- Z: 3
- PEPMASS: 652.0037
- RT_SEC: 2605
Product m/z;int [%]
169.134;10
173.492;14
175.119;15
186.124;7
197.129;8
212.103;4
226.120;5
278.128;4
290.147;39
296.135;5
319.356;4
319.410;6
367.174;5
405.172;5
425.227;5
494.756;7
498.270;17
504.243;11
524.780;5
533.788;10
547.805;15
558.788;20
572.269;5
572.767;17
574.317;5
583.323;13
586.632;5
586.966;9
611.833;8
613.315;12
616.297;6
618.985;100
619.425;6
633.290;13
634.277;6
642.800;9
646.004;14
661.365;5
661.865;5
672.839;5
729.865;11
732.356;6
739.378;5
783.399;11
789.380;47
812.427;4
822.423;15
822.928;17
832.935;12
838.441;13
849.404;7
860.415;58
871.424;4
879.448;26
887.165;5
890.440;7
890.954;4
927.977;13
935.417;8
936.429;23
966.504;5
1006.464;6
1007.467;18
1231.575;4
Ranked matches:
* VPNGKNLDAGKAGVEVDDR (confidence 99%)
PTMs: none
Calculated mass: 1952.9916 Da
Error: -1.2 ppm
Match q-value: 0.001
Peak identities:
  618.985 y18^3+
  860.415 y8
  789.380 y7
  290.147 y2
  879.448 y17^2+
  558.788 y11^2+
  822.928 y16^2+ iso1
  822.423 y16^2+
  547.805 b11^2+
  175.119 y1
  646.004 precursor-H2O^3+
  633.290 y5
  927.977 y18^2+
  838.441 b8
  583.323 b12^2+
  832.935 b17^2+
  504.243 y4
  729.865 y14^2+
  169.134 a2
  586.966 y17^3+ iso1
  611.833 b13^2+
  197.129 b2
  186.124 internal GK
  890.440 b18^2+
  494.756 y9^2+
  732.356 y6
  616.297 y12^2+
  586.632 y17^3+
  574.317 b12-H2O^2+
  661.865 b14^2+ iso1
  672.839 y13^2+
  405.172 y3
  966.504 b10
  661.365 b14^2+
  1231.575 y12
  212.103 internal PN

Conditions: Protein digestion was performed with trypsin. MS/MS fragmentation: HCD.